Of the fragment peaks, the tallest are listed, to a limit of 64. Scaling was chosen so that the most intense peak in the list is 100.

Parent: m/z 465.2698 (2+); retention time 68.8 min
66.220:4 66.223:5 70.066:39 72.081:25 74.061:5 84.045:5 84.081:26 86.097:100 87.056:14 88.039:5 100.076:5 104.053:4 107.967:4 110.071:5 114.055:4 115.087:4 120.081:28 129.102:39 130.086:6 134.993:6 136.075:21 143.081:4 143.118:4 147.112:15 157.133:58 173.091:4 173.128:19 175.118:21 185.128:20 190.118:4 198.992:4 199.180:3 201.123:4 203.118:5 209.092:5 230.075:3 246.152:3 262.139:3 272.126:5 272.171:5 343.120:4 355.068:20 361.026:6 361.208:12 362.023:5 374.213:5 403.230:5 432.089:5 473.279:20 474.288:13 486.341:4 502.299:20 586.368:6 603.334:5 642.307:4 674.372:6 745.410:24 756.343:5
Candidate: ALAAEIVDK
Conf.: 99%
Mods: none
Matched intensity: 52%
Cleavages seen: 7 of 8
Precursor neutral mass: 928.525 Da
Stretches of unproven order: A1-L2
Peak assignments: y1 at 147.112, y2 at 262.139, y3 at 361.208, y4 at 474.288, y5 at 603.334, y6 at 674.372, y7 at 745.410, b2 at 185.128, y1-H2O at 129.102, y1-NH3 at 130.086, a2 at 157.133, internal AA-CO at 115.087, internal AA at 143.081, internal AAE at 272.126, immonium V at 72.081, immonium E-H2O at 84.045, immonium K-NH3 at 84.081, immonium L/I at 86.097, immonium D at 88.039

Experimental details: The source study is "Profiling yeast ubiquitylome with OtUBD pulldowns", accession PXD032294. The sample analysed here came from Saccharomyces cerevisiae. The sample: material: whole cell lysate, affinity pulldown eluate; medium: YPD; time: mid-exponential phase. The protease used was trypsin. Tandem mass spectra were obtained on Q Exactive.